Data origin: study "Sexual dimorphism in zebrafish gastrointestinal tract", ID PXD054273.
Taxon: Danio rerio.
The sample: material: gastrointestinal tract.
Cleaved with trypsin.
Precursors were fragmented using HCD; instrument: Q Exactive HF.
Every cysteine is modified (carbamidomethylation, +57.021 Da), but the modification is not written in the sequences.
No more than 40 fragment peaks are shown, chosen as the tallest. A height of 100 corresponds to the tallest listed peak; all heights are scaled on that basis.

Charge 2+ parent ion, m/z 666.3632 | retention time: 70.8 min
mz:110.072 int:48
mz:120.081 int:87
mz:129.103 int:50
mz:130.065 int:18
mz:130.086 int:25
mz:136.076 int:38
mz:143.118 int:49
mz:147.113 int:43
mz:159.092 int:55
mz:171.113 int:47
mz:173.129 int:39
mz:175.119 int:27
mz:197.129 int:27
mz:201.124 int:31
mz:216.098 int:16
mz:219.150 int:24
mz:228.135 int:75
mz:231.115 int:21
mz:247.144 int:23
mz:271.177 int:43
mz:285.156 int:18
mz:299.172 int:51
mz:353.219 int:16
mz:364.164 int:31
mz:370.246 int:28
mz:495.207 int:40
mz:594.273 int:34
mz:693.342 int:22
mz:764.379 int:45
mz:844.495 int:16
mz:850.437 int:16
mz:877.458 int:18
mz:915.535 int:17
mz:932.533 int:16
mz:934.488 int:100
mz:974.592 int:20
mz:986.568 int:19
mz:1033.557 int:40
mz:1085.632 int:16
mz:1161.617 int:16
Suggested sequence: GLGAVGLAVVMGCK (prob. 0.99)
Molecular formula: C57H102N16O16S2 | Mass error: +1.3 ppm | Matched intensity: 56% | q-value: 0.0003 | Protein: S-(hydroxymethyl)glutathione dehydrogenase (adh5, Q6NXA6) | Species: Danio rerio | Precursor neutral mass: 1330.712 Da | Termini: one end was not made by the enzyme
Peaks accounted for: 147.113 is y1 | 364.164 is y3 | 495.207 is y4 | 594.273 is y5 | 693.342 is y6 | 764.379 is y7 | 877.458 is y8 | 934.488 is y9 | 1033.557 is y10 | 1161.617 is y12 | 171.113 is b2 | 228.135 is b3 | 299.172 is b4 | 129.103 is y1-H2O | 130.086 is y1-NH3 | 143.118 is a2 | 271.177 is a4 | 231.115 is internal VM | 285.156 is internal GAVG